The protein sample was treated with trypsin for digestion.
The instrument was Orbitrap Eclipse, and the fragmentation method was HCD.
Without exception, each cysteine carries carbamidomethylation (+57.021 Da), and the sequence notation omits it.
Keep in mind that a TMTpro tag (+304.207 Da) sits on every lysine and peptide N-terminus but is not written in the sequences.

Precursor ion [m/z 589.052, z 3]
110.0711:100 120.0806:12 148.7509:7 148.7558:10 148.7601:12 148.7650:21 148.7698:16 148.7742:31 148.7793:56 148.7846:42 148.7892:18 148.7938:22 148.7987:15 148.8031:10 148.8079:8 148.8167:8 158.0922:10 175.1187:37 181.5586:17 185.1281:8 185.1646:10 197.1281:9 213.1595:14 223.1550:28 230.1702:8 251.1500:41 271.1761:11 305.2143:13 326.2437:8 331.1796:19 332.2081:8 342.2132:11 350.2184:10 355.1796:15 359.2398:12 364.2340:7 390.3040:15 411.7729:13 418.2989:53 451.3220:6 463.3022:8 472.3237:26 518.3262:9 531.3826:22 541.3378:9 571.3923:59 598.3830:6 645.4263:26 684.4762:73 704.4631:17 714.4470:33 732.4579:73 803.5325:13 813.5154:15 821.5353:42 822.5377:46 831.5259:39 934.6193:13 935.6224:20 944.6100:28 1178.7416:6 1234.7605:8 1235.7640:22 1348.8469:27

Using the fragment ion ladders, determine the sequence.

From precursor m/z 589.052 and charge 3+, the neutral mass comes to 1764.134 Da.

We read the y series from the C-terminus, starting from water plus a proton (19.018):
y1 175.1187: +156.1009 = R
y3 359.2398: +184.1211 = a gap consistent with A + L/I
y4 472.3237: +113.0839 = L/I
y5 571.3923: +99.0686 = V
y6 684.4762: +113.0839 = L/I
y7 821.5353: +137.0591 = H
y8 934.6193: +113.0840 = L/I
y? 1234.7605: +300.1412 = a gap consistent with H + Y, or N + W
Mass difference, last y ion to MH+: 530.38 = maybe L/I + L/I, after taking off the terminal +304.21

The b ladder begins at 1.007 (a proton) and is read from the N-terminus:
b1 418.2989: +417.2916 = L/I with the terminal +304.21
b2 531.3826: +113.0837 = L/I
b? 645.4263: +114.0437 = maybe N, or G + G
b? 732.4579: +87.0316 = S
b? 831.5259: +99.0680 = V
b? 944.6100: +113.0841 = L/I

Reading, N- to C-terminus: LL[114.0437 Da]SVLHLVL[184.1211 Da]R (unresolved stretches are given as masses). L is written for L/I.

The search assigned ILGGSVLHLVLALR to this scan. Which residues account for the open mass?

114.0437 Da is GG, whose residues add up to 114.043.
184.1211 Da is AL, whose residues add up to 184.121.
Total: 1764.131 Da calculated, 1764.134 Da from the precursor.

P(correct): 99%
Ion assignments: imm. H (110.0711), y1-17 (158.0922), y1 (175.1187), internal LA (185.1281), internal VL-28 (185.1646), internal VL (213.1595), internal LH-28 (223.1550), internal LH (251.1500), y2-17 (271.1761), intact tag (305.2143), internal LVL (326.2437), y3-17 (342.2132), internal VLH (350.2184), y3 (359.2398), internal LHL (364.2340), a1 (390.3040), b1 (418.2989), internal VLHL (463.3022), y4 (472.3237), b2 (531.3826), b8^2+ (541.3378), y5 (571.3923), b4 (645.4263), y6 (684.4762), a5 (704.4631), b5-18 (714.4470), b5 (732.4579), a6 (803.5325), b6-18 (813.5154), y7 (821.5353), b6 (831.5259), y8 (934.6193), b7 (944.6100), y12 (1234.7605)